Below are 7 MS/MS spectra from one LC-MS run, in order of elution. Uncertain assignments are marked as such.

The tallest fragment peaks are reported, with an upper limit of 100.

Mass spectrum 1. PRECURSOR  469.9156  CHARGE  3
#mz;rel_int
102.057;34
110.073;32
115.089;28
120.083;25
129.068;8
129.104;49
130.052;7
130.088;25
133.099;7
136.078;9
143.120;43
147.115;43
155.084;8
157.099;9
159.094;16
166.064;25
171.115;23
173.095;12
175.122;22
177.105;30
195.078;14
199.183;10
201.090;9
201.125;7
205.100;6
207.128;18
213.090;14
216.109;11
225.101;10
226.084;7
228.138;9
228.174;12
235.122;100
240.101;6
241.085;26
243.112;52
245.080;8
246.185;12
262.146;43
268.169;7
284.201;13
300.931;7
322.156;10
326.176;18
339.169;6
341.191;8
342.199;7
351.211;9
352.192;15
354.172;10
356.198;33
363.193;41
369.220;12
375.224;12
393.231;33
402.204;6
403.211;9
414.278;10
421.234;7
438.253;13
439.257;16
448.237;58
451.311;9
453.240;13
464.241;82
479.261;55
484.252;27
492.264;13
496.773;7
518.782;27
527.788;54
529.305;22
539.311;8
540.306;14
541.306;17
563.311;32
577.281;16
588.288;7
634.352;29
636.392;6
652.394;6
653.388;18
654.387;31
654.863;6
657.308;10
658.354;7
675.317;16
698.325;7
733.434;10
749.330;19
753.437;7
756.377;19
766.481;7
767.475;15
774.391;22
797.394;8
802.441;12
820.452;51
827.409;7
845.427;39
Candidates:
  EE(-h2o)IPHSVAVTTDK - tentative, 50%
  E(-h2o)EIPHSVAVTTDK - tentative, 40%
Too few site-determining ions to place the modification firmly.
Fragment assignments (best match): {"464.241": "y_4", "479.261": "y_9²⁺", "527.788": "y_10²⁺", "820.452": "y_8", "129.104": "y_1-H2O", "262.146": "y_2", "147.115": "y_1", "363.193": "y_3", "845.427": "b_8", "102.057": "a_1", "110.073": "H immonium", "563.311": "y_5", "634.352": "y_6", "518.782": "y_10-H2O²⁺", "241.085": "b_2", "130.088": "y_1-NH3", "774.391": "b_7", "756.377": "b_7-H2O", "326.176": "a_3", "675.317": "b_6", "352.192": "y_10³⁺", "213.090": "a_2", "492.264": "internal PHSVA", "173.095": "y_3-H2O²⁺", "802.441": "y_8-H2O", "657.308": "b_6-H2O", "354.172": "b_3", "322.156": "internal PHS", "588.288": "b_5", "827.409": "b_8-H2O"}

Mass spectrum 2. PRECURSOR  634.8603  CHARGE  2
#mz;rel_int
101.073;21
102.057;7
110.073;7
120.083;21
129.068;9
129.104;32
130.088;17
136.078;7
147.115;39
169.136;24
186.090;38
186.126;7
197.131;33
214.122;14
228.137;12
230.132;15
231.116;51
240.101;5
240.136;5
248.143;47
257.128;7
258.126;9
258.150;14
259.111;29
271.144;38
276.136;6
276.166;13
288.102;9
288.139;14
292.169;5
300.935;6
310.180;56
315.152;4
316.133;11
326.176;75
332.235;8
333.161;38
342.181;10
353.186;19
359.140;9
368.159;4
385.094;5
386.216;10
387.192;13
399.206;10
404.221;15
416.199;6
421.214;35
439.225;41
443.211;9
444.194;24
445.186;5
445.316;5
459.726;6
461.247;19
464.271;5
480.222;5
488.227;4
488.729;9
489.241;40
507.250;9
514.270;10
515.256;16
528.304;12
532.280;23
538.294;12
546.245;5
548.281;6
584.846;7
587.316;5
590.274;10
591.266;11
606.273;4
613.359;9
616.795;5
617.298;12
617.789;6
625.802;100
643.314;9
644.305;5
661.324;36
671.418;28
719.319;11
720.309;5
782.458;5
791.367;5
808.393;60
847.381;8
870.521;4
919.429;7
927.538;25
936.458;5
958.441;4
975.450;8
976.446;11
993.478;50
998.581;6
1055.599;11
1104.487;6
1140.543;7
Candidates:
  (carb)-GLGAGAQPEIGKK - good, 85%
Matched intensity: 19%
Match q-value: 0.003
Fragment assignments: {"147.115": "y_1", "271.144": "b_3", "129.104": "y_1-H2O", "671.418": "y_6", "927.538": "y_9", "101.073": "Q immonium", "130.088": "y_1-NH3", "214.122": "b_2", "528.304": "y_11²⁺", "1055.599": "y_11", "342.181": "b_4", "399.206": "b_5", "332.235": "y_3", "186.126": "a_2", "102.057": "E immonium", "584.846": "y_12²⁺", "998.581": "y_10", "445.316": "y_4", "782.458": "y_7-NH3", "464.271": "y_9²⁺", "870.521": "y_8"}

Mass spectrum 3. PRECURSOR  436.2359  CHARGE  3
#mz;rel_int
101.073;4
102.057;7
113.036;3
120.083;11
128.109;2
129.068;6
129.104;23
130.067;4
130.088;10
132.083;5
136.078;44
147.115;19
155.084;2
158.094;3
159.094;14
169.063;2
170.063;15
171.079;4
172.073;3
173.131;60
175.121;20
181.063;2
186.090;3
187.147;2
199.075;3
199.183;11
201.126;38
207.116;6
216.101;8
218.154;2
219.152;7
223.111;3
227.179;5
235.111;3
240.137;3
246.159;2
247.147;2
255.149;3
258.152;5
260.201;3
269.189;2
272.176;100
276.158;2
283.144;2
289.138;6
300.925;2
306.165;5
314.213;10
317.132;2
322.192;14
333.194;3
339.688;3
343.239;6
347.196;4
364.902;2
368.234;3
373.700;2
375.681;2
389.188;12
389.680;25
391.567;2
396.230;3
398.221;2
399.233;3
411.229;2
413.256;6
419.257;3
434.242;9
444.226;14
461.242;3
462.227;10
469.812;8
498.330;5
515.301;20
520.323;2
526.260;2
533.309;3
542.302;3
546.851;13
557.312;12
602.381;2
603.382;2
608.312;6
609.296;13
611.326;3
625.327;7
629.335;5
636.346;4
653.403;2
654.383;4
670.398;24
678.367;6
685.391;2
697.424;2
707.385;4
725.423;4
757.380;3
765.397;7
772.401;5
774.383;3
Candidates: none found

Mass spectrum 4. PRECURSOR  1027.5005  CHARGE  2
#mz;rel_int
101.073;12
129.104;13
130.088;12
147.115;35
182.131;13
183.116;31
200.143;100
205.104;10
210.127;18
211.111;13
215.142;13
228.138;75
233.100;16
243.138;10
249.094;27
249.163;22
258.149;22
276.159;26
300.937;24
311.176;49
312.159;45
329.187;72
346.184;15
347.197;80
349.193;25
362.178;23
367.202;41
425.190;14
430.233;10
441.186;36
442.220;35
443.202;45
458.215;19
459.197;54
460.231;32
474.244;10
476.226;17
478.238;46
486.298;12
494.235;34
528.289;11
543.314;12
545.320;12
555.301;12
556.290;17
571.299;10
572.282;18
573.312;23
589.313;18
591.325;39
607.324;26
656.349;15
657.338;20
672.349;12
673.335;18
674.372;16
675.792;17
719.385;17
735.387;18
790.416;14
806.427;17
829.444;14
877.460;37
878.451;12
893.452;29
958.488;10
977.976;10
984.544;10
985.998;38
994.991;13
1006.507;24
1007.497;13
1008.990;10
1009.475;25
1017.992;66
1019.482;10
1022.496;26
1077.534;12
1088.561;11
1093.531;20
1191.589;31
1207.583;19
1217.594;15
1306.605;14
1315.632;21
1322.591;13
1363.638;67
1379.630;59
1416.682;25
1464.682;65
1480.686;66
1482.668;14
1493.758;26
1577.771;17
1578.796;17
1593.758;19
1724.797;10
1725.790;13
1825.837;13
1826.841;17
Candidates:
  QVTM(ox)LTGDNAESAQLMAEK at M+1 - good, 85%
  QVTMLTGDNAESAQLM(ox)AEK at M+1 - speculative, 15%
Too few site-determining ions to place the modification firmly.
Matched intensity: 55%
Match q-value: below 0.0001
Fragment assignments (best match): {"200.143": "a_2", "347.197": "y_3", "228.138": "b_2", "329.187": "b_3", "1363.638": "y_13", "1017.992": "p-H2O²⁺", "1464.682": "y_14", "459.197": "b_4-NH3", "311.176": "b_3-H2O", "478.238": "y_4", "312.159": "b_3-NH3", "591.325": "y_5", "877.460": "y_8", "147.115": "y_1", "460.231": "y_4-H2O", "1191.589": "y_11", "249.094": "internal TM(ox)", "276.159": "y_2", "1006.507": "y_9", "573.312": "y_5-H2O", "362.178": "internal TM(ox)L", "258.149": "y_2-H2O", "458.215": "b_4-H2O", "673.335": "b_6-NH3", "589.313": "b_5", "572.282": "b_5-NH3", "210.127": "b_2-H2O", "1826.841": "y_17 iso1", "1577.771": "y_15", "476.226": "b_4", "719.385": "y_6", "790.416": "y_7", "1306.605": "y_12", "129.104": "y_1-H2O", "215.142": "internal LT", "1725.790": "y_16 iso1", "1825.837": "y_17", "211.111": "b_2-NH3", "994.991": "p-CH4SO²⁺", "1077.534": "y_10", "130.088": "y_1-NH3", "672.349": "b_6-H2O", "101.073": "a_1", "1724.797": "y_16", "571.299": "b_5-H2O"}

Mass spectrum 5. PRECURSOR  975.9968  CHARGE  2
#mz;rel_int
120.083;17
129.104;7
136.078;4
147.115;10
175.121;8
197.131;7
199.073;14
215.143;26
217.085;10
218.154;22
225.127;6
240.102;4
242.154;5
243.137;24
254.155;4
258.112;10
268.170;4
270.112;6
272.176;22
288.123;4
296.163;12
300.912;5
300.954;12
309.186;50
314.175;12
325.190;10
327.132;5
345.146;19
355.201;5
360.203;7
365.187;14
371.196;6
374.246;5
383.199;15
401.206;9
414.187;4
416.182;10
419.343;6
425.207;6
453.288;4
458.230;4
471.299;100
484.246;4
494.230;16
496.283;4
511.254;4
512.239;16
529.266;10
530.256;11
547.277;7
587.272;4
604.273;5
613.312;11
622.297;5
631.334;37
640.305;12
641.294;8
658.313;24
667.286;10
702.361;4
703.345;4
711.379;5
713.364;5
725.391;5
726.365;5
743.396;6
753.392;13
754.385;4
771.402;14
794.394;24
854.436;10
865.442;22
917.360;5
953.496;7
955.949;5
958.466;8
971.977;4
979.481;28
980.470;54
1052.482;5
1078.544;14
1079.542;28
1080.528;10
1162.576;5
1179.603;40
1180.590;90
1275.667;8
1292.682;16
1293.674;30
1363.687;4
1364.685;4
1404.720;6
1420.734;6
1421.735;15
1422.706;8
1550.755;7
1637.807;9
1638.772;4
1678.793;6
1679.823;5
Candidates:
  ELASEQITVN(deam)AYC(cam)PGVAK - firm, 99%
Matched intensity: 65%
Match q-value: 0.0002
Fragment assignments: {"471.299": "y_5", "1180.590": "y_11", "980.470": "y_9", "631.334": "y_6", "1293.674": "y_12", "1079.542": "y_10", "215.143": "a_2", "243.137": "b_2", "658.313": "b_6", "794.394": "y_7", "218.154": "y_2", "865.442": "y_8", "345.146": "internal SEQ", "512.239": "b_5-H2O", "383.199": "b_4-H2O", "1421.735": "y_13", "771.402": "b_7", "199.073": "internal SE-H2O", "753.392": "b_7-H2O", "640.305": "b_6-H2O", "296.163": "b_3-H2O", "314.175": "b_3", "530.256": "b_5", "854.436": "b_8-H2O", "325.190": "internal PGVA", "258.112": "internal EQ", "217.085": "internal SE", "416.182": "internal ASEQ", "147.115": "y_1", "401.206": "b_4", "1637.807": "y_15", "641.294": "b_6-NH3", "1275.667": "y_12-H2O", "953.496": "b_9-H2O", "1550.755": "y_14", "129.104": "y_1-H2O", "270.112": "internal ASE-H2O", "225.127": "b_2-H2O", "1404.720": "y_13-NH3", "371.196": "internal EQI", "242.154": "internal QI", "374.246": "y_4", "711.379": "y_13²⁺", "327.132": "internal SEQ-H2O", "1162.576": "y_11-H2O", "702.361": "y_13-H2O²⁺", "458.230": "internal SEQI", "288.123": "internal ASE", "414.187": "internal C(cam)PGV", "754.385": "b_7-NH3", "136.078": "Y immonium", "254.155": "internal PGV", "240.102": "internal EQ-H2O"}

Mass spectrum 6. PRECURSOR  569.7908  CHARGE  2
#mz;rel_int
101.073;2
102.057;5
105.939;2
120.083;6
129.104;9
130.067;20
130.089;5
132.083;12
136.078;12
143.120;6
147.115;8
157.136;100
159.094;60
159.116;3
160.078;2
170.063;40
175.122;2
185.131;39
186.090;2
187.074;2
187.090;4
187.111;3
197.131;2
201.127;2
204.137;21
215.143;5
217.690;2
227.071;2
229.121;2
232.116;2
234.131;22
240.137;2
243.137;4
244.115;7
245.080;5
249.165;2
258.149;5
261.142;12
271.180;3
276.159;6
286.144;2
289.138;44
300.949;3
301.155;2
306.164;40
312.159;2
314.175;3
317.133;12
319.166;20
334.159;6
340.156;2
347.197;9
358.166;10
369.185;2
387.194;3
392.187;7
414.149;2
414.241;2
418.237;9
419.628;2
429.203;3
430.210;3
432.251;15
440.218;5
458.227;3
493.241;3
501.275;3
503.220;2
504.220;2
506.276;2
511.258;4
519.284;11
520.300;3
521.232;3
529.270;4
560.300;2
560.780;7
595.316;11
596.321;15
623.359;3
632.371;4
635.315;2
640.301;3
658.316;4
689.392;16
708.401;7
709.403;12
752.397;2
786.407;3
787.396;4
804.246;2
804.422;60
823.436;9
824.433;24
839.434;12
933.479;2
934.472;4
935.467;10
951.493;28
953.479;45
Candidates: not identified

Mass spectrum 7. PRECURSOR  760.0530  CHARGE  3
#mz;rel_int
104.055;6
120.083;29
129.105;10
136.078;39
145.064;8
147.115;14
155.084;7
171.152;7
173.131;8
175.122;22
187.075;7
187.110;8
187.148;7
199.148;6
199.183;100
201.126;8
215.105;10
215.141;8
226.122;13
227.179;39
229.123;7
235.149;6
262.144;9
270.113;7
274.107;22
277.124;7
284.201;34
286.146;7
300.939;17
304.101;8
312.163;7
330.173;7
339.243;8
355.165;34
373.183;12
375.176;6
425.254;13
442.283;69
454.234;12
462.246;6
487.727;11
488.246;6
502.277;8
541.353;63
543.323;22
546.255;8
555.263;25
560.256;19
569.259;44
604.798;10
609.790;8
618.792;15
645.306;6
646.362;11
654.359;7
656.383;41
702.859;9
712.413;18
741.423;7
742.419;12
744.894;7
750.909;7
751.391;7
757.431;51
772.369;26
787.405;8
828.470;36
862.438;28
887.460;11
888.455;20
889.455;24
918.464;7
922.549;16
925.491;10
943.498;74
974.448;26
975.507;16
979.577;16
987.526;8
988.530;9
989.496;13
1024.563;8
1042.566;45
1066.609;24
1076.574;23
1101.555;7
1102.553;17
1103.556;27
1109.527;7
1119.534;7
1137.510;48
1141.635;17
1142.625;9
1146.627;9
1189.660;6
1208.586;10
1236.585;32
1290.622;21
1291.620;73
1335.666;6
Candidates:
  SGEVQRDW(ox)YVVDATDVPLGR - good, 90%
Matched intensity: 49%
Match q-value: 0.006
Fragment assignments: {"943.498": "y_9", "442.283": "y_4", "541.353": "y_5", "757.431": "y_7", "1137.510": "b_9", "1042.566": "y_10", "569.259": "b_9²⁺", "656.383": "y_6", "136.078": "Y immonium", "828.470": "y_8", "355.165": "b_4-H2O", "1236.585": "b_10", "772.369": "b_7", "974.448": "b_8", "889.455": "y_15²⁺", "175.122": "y_1", "274.107": "b_3", "560.256": "b_9-H2O²⁺", "1141.635": "y_11", "618.792": "b_10²⁺", "425.254": "y_4-NH3", "487.727": "b_8²⁺", "925.491": "y_9-H2O", "215.105": "internal VD", "1208.586": "a_10", "1024.563": "y_10-H2O", "201.126": "internal EV-CO", "609.790": "b_10-H2O²⁺", "187.110": "internal VD-CO", "145.064": "b_2", "187.075": "internal GE", "171.152": "internal VV-CO", "312.163": "internal DVP", "744.894": "y_13-H2O²⁺", "229.123": "internal EV", "286.146": "internal GEV", "199.148": "internal VV"}

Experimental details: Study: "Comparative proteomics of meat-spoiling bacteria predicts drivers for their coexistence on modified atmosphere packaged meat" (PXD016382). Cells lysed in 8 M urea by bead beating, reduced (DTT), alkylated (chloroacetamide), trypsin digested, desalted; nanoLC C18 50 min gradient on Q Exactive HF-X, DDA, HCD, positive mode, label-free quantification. Sample details: material: bacterial cells; medium: meat simulation medium; time: exponential growth phase. Digest: trypsin. The spectra come from Q Exactive HF-X, and fragmentation was by HCD.